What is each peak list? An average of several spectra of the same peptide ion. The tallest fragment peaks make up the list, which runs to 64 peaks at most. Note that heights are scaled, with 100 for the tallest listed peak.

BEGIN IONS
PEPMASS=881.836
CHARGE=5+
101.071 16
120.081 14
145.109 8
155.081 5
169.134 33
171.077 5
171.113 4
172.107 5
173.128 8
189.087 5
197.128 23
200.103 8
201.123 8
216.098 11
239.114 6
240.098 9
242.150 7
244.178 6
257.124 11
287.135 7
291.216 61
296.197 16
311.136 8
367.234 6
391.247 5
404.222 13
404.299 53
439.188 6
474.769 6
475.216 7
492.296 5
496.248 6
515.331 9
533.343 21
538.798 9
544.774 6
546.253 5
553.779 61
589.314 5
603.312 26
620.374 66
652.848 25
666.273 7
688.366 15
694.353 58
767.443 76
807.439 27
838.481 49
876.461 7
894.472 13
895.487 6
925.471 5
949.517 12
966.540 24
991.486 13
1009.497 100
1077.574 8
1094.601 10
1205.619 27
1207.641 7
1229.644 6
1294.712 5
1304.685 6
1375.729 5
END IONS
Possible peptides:
1. [+144.1021]-VFTSDISDPVVASTSQAPGMNLS[+79.9663]HSASSLSLQQAFSELK[+144.1021], 0.25
2. [+144.1021]-VFTSDISDPVVASTSQAPGMNLSHS[+79.9663]ASSLSLQQAFSELK[+144.1021], 0.20
3. [+144.1021]-VFTSDISDPVVASTSQAPGMNLSHSAS[+79.9663]SLSLQQAFSELK[+144.1021], 0.20
4. [+144.1021]-VFTSDISDPVVASTSQAPGMNLSHSASS[+79.9663]LSLQQAFSELK[+144.1021], 0.20
The doubt is over which residue is modified.
Source protein: Serine/threonine-protein kinase WNK1 (Wnk1, P83741) | Protein positions: 1268-1306
Annotated peaks (top candidate):
y1 291.216
y2 404.299
y3 533.343
y4 620.374
y5 767.443
y6 838.481
y7 966.540
y8 1094.601
y10 1294.712
b1 244.178
b2 391.247
b3 492.296
b5 694.353
b6 807.439
b7 894.472
b8 1009.497
b10 1205.619
b11 1304.685
b12 1375.729
y3-H2O 515.331
y7-NH3 949.517
y7-H2O 2+ 474.769
y8-NH3 1077.574
y8-H2O 2+ 538.798
b8-H2O 991.486
internal PG 155.081
internal PV-CO 169.134
internal TS-H2O 171.077
internal VA 171.113
internal QA-CO 172.107
internal IS-CO 173.128
internal TS 189.087
internal PV 197.128
internal QA 200.103
internal IS 201.123
internal SQ 216.098
internal LQ 242.150
internal QQ 257.124
internal SQA 287.135
internal PVV 296.197
internal PVVA 367.234
Imm-Q 101.071
Imm-F 120.081
cleaved tag 145.109
b7 iso1 895.487

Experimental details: The sample originates from Mus musculus. Fragmentation method: HCD.